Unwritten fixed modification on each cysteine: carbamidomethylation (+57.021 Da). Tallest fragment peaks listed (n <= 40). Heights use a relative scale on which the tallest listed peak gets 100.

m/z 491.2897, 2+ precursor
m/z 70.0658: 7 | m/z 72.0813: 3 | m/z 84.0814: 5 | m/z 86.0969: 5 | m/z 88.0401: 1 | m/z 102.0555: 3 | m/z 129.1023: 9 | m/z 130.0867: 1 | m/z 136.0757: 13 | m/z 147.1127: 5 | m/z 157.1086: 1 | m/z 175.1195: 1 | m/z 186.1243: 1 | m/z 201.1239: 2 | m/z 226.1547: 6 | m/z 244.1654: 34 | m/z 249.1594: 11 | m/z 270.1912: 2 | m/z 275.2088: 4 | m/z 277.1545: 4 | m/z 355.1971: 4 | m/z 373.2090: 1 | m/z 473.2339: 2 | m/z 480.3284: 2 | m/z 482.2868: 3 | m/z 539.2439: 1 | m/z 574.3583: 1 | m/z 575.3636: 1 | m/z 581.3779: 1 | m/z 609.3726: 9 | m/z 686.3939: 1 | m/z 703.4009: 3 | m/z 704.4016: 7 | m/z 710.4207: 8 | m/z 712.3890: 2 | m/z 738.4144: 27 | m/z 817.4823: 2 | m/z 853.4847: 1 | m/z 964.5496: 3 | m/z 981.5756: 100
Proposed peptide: RIPLEEPK - 99%
Molecular formula: C44H76N12O13
Calculated monoisotopic mass: 980.5655 Da
Precursor mass error: -0.6 ppm
Matched intensity: 79%
Assignments: 70.0658 [immonium P], 84.0814 [immonium K-NH3], 86.0969 [immonium L/I], 102.0555 [immonium E], 129.1023 [y1-H2O+], 130.0867 [y1-NH3+], 147.1127 [y1+], 226.1547 [y2-H2O+], 244.1654 [y2+], 270.1912 [b2+], 355.1971 [y3-H2O+], 373.2090 [y3+], 480.3284 [b4+], 482.2868 [p-H2O++], 581.3779 [a5+], 609.3726 [b5+], 710.4207 [a6+], 712.3890 [y6+], 738.4144 [b6+], 981.5756 [p+]

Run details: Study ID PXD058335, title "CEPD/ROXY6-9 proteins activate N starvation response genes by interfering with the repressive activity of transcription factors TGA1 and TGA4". Organism: Arabidopsis thaliana. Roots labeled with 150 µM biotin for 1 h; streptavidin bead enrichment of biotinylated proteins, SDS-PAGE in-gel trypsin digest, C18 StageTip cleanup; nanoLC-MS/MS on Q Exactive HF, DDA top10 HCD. Sample details: strain: Col-0; material: root; treatment: biotin 150 µM, 1 h; extract: streptavidin pull-down of biotinylated proteins. Protein digestion was performed with trypsin. Acquisition was done on Q Exactive HF. Peaks come from MaxQuant's processed lists, in which most multiply charged fragments are given as 1+.